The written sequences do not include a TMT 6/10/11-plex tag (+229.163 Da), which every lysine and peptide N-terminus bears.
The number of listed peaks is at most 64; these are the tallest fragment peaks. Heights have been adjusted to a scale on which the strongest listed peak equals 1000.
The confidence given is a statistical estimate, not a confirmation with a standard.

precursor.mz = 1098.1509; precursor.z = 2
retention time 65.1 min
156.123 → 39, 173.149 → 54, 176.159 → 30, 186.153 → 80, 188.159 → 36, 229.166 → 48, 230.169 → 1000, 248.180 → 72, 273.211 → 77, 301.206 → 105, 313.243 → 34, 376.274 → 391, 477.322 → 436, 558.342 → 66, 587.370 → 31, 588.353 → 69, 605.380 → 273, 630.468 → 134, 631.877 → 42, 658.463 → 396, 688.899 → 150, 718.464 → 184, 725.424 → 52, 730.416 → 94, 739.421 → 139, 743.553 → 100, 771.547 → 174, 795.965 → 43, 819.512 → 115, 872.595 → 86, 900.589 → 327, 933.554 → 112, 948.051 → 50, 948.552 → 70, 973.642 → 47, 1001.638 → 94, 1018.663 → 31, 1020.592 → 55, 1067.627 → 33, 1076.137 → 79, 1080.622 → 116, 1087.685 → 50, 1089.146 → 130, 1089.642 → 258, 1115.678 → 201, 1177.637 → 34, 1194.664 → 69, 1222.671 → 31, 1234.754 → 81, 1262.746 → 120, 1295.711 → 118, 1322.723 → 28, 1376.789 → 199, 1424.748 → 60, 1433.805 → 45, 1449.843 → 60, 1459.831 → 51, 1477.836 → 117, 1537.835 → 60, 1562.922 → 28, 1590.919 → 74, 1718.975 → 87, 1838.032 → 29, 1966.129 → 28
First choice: AKLETNFNTLQTK (confident, 99%)
Mods: only the fixed ones | Elemental formula: C90[13C]12H170N21[15N]3O28 | Monoisotopic mass: 2194.2930 Da | Precursor mass error: -2.6 ppm | Share of listed intensity explained: 89% | Cleavages seen: 12 of 12 | Neutral mass: 2194.287 Da
Fragment ions: y1 (376.274); y2 (477.322); y3 (605.380); y4 (718.464); y5 (819.512); y6 (933.554); y7 (1080.622); y8 (1194.664); y9 (1295.711); y10 (1424.748); y11 (1537.835); y12(2+) (948.051); b1 (301.206); b2 (658.463); b3 (771.547); b4 (900.589); b5 (1001.638); b6 (1115.678); b6(2+) (558.342); b7 (1262.746); b7(2+) (631.877); b8 (1376.789); b8(2+) (688.899); b9 (1477.836); b9(2+) (739.421); b10 (1590.919); b10(2+) (795.965); b11 (1718.975); y3-H2O (587.370); y3-NH3 (588.353); y8-NH3 (1177.637); b9-H2O (1459.831); b9-H2O(2+) (730.416); a1 (273.211); a2 (630.468); a3 (743.553); a4 (872.595); a5 (973.642); a6 (1087.685); a7 (1234.754); a9 (1449.843); a10 (1562.922); prec-H2O(2+) (1089.146); prec-NH3(2+) (1089.642); intact tag (230.169); y12(2+) 13C (948.552)

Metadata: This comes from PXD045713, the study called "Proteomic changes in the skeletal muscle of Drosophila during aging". Derived from Drosophila melanogaster. Sample conditions: run type: fraction series; strain: w1118; material: thorax (skeletal muscle), male; mixed conditions: age 1 week and 8 weeks; fraction: 5. The digesting enzyme was trypsin. Acquired on Orbitrap Fusion with HCD.